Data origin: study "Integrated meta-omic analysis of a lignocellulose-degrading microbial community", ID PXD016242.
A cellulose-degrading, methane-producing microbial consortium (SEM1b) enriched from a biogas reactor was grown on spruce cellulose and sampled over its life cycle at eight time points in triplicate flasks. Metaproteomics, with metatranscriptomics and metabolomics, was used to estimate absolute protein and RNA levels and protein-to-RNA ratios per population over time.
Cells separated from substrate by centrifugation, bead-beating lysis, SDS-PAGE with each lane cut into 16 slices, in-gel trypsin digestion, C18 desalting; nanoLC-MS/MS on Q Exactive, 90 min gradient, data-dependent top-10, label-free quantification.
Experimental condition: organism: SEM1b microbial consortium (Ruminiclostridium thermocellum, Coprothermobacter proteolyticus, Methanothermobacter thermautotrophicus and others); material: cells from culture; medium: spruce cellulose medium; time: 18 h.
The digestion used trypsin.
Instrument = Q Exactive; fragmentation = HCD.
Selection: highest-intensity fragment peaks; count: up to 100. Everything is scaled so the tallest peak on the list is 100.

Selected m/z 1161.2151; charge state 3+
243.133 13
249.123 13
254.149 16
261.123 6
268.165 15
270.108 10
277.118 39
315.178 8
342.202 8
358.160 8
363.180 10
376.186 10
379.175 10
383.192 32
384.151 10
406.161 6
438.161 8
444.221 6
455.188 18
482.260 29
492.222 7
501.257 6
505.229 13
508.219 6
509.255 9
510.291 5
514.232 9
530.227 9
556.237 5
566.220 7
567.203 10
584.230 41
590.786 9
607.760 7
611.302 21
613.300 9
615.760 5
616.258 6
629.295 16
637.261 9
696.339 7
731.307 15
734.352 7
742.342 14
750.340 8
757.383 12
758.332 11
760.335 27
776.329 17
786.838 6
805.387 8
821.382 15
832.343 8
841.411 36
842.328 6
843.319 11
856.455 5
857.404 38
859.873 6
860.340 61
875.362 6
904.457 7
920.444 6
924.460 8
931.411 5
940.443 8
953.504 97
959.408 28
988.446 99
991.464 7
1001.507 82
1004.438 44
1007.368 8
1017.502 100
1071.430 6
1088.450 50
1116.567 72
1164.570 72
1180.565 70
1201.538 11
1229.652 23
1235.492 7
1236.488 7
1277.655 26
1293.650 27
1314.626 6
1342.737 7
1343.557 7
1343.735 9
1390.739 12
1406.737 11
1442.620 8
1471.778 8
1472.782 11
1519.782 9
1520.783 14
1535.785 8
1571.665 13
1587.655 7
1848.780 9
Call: LDPGVEMVM(+15.99)PGDNAEFEVELIYPVALEEGM(+15.99)R (0.85); or LDPGVEM(+15.99)VMPGDNAEFEVELIYPVALEEGM(+15.99)R (0.15)
Same sequence; the site is what is uncertain.
Modifications: oxidation on M9 and oxidation on M30 | Calculated mass: 3480.6139 Da | Error: +2.7 ppm | Explained intensity: 54% | From protein: Elongation factor Tu (tuf, B5Y989) | Protein positions: 355-385 | Organism: Coprothermobacter proteolyticus | Stretches of unproven order: L1-G4, P10-A14, F16-V18, G29-R31
Fragment matches (best match):
254.149 → PGV internal
268.165 → PVA internal
270.108 → DPG internal
315.178 → y3-CH4SO
342.202 → VEL internal
358.160 → EVE internal
376.186 → FEV internal
379.175 → y3
383.192 → b4
384.151 → PGDN internal
406.161 → EFE internal
444.221 → y4-CH4SO
455.188 → PGDNA internal
482.260 → b5
505.229 → EFEV internal
508.219 → y4
509.255 → y9++
510.291 → PVALE internal
514.232 → PGVEM internal
584.230 → PGDNAE internal
590.786 → y10++
611.302 → b6
613.300 → PGVEMV internal
637.261 → y5
742.342 → b7
750.340 → y6
757.383 → y7-CH4SO
821.382 → y7
841.411 → b8
856.455 → y8-CH4SO
920.444 → y8
953.504 → y9-CH4SO
988.446 → b9
1017.502 → y9
1116.567 → y10-CH4SO
1180.565 → y10
1229.652 → y11-CH4SO
1293.650 → y11
1342.737 → y12-CH4SO
1343.735 → y12-CH4SO iso1
1406.737 → y12
1442.620 → b14
1471.778 → y13-CH4SO
1472.782 → y13-CH4SO iso1
1535.785 → y13
1571.665 → b15